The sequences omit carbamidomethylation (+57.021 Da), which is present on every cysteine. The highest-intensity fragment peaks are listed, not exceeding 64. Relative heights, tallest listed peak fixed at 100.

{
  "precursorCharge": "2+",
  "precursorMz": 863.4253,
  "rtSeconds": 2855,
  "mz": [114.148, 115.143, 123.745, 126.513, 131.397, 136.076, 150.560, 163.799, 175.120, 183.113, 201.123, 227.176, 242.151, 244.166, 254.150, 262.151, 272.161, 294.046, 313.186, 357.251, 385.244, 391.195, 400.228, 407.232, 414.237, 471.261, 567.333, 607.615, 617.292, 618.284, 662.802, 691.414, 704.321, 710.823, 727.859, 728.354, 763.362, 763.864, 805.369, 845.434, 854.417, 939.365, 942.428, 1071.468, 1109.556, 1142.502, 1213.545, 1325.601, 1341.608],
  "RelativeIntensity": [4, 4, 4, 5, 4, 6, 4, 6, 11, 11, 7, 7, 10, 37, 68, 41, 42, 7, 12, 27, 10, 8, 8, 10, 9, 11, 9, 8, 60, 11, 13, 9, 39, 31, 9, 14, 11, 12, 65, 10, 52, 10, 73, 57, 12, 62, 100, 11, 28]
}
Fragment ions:
y1	175.120
b2-H2O	183.113
b2	201.123
internal LQ	242.151
a3	244.166
b3-H2O	254.150
y2	262.151
b3	272.161
internal ALQ	313.186
a4	357.251
b4	385.244
y3	391.195
y5	617.292
y12-NH3^2	662.802
y6	704.321
y13^2	727.859
y14^2	763.362
y14^2 M+1	763.864
y7	805.369
precursor-H2O^2	854.417
y8	942.428
y9	1071.468
b11	1109.556
y10	1142.502
y11	1213.545
y12	1341.608
Rank 1: LSALQAAEHTSPEESR
Certainty: 0.99
Next best: n/a
Calculated mass: 1724.8329 Da | Error: +1.8 ppm | Intensity explained: 81% | Cleavages seen: 13 of 15 | Protein match: BEN domain-containing protein 7 (BEND7, Q8N7W2) | Species: Homo sapiens | Measured neutral mass: 1724.836 Da | Order taken from the database: L1-S2, P12-E13

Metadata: The sample is from Homo sapiens. How were the ions fragmented? By HCD.